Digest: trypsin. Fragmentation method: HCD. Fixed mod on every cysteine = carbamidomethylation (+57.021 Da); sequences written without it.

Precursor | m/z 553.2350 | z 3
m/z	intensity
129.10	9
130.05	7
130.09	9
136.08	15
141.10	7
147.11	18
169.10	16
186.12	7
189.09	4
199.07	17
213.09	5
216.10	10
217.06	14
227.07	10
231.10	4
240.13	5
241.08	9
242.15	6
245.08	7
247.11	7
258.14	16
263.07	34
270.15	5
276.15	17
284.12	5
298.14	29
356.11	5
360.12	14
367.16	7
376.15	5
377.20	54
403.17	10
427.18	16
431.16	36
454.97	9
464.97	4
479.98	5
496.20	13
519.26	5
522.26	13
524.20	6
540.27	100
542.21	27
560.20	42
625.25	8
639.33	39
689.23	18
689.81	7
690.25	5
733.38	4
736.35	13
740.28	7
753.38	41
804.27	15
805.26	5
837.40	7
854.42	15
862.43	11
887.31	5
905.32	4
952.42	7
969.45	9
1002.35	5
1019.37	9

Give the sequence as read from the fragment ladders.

The precursor at m/z 553.2350 with charge 3+ has a neutral mass of 1656.683 Da.

y ions: C-terminus first, starting mass water plus a proton (19.018):
y1 147.11: +128.09 = K
y2 276.15: +129.04 = E
y3 377.20: +101.05 = T
y4 540.27: +163.07 = Y
y5 639.33: +99.06 = V
y6 753.38: +114.05 = N
y7 854.42: +101.04 = T
y8 969.45: +115.03 = D
What remains between the final y ion and the whole peptide (MH+)? 688.24 = unidentified residues

Series: b; read from: N-terminus; start: a proton (1.007):
b2 263.07: +262.06 = a gap consistent with D + M(+15.99), or M + M
b3 360.12: +97.05 = P
b4 431.16: +71.04 = A
b5 560.20: +129.04 = E
b7 804.27: +244.07 = a gap consistent with D + E, or M(+15.99) + P
b8 905.32: +101.05 = T
b9 1019.37: +114.05 = N

Across the two ladders, b 560.20 to the complement of y 969.45: 129.05 = E

Combined: [262.06 Da]PAEEDTNVYTEK. These steps give only the mass of each gap.

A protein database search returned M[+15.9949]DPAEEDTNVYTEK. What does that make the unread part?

Gap 262.06 -> M[+15.9949]D (262.062)
Total: 1656.682 Da calculated, 1656.683 Da from the precursor.

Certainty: 0.99
What each peak is:
y1+	147.11
y2+	276.15
y3+	377.20
y4+	540.27
y5+	639.33
y6+	753.38
y7+	854.42
y8+	969.45
b2+	263.07
b3+	360.12
b4+	431.16
b5+	560.20
b7+	804.27
b8+	905.32
b9+	1019.37
y1-H2O+	129.10
y1-NH3+	130.09
y2-H2O+	258.14
y4-H2O+	522.26
y6-NH3+	736.35
y7-NH3+	837.40
y8-NH3+	952.42
b2-CH4SO+	199.07
b4-CH4SO+	367.16
b5-CH4SO+	496.20
b6-CH4SO+	625.25
b8-H2O+	887.31
a4+	403.17
int(PA-CO)	141.10
int(PA)	169.10
int(DP)	213.09
int(TN)	216.10
int(TE)	231.10
int(DPA)	284.12
int(PAE)	298.14
int(PAEE)	427.18
int(PAEED)	542.21
Imm-Y	136.08